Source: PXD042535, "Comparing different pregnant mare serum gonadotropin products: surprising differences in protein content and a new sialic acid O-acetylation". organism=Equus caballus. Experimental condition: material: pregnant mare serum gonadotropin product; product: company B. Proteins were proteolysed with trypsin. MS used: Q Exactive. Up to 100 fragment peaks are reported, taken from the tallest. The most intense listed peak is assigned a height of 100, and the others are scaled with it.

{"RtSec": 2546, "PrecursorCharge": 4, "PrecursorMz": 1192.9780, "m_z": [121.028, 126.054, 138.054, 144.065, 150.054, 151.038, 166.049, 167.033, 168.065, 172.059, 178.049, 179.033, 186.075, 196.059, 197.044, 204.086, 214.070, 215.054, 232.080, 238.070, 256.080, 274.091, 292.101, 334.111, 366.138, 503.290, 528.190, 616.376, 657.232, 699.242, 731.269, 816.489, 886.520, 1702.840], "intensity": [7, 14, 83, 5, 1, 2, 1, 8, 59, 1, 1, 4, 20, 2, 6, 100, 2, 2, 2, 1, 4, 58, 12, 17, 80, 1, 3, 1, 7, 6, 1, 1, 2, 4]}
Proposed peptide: unidentified
Neutral mass: 4767.883 Da